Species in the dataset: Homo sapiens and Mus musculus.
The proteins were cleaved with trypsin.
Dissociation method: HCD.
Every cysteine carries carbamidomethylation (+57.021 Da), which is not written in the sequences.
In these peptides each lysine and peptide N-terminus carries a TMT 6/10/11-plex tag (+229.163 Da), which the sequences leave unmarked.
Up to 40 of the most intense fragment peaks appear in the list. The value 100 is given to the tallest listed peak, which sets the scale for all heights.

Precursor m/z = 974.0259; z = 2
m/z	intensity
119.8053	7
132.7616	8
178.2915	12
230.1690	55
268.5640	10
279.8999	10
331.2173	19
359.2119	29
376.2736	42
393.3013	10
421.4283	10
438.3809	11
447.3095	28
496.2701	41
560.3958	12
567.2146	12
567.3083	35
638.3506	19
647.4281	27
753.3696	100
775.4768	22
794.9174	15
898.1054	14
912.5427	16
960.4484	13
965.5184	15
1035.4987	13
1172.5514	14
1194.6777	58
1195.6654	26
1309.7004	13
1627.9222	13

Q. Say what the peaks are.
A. 376.2736 (y1) | 447.3095 (y2) | 560.3958 (y3) | 647.4281 (y4) | 775.4768 (y5) | 912.5427 (y6) | 1194.6777 (y9) | 1309.7004 (y10) | 794.9174 (y13++) | 359.2119 (b1) | 496.2701 (b2) | 567.3083 (b3) | 638.3506 (b4) | 753.3696 (b5) | 1035.4987 (b8) | 1172.5514 (b9) | 331.2173 (a1) | 965.5184 (precursor-NH3++) | 230.1690 (whole tag)

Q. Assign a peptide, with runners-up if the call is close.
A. EHAADGPQHQSLAK
How sure: 0.99

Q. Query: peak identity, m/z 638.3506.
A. mz=638.3506; ion=b4; description=the first 4 residues (EHAA), charge 1+

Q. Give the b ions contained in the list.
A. b1, b2, b3, b4, b5, b8 and b9.

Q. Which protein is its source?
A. A-kinase anchor protein 12 (Akap12, Q9WTQ5, Mus musculus), residues 1619 to 1632.